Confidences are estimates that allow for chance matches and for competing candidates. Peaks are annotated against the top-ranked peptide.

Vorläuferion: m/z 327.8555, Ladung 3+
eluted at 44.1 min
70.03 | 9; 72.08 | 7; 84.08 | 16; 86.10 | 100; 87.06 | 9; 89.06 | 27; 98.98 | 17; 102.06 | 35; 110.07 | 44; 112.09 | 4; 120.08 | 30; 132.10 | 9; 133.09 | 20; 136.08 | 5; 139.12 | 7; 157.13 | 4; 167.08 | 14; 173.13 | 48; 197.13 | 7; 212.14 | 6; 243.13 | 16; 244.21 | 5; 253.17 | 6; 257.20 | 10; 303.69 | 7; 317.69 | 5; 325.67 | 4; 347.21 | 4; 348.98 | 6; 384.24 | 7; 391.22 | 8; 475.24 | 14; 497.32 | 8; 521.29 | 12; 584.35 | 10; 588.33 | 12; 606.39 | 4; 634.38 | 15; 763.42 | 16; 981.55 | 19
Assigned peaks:
86.10 L/I immonium
87.06 N immonium
102.06 E immonium
110.07 H immonium
112.09 R-NH3 immonium
132.10 y1
173.13 a2
243.13 y2-H2O
384.24 internal RLN
391.22 y6++
497.32 internal LRLN
521.29 internal RLNH
584.35 b5
763.42 y6-H2O
981.55 parent
Rank 1: SLRLNHEL
Match confidence: high
Lower-ranked matches: none
PTMs: none; Formula: C42H72N14O13; Monoisotopic mass: 980.5403 Da; Error: +4.4 ppm; Explained intensity: 57%; Bond coverage: 3 of 7; From protein: Cyclic AMP-dependent transcription factor ATF-6 alpha (ATF6, P18850); Protein positions: 476-483; Species: Homo sapiens; Measured neutral mass: 980.545 Da

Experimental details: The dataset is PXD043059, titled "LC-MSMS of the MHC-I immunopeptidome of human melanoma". The sample is from Homo sapiens. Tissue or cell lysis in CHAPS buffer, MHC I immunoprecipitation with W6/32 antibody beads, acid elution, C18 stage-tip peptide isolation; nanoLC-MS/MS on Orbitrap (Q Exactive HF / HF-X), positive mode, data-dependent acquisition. Sample conditions: extract: MHC class I immunoprecipitated peptides. The peptides under study were measured in the absence of a protease digestion step.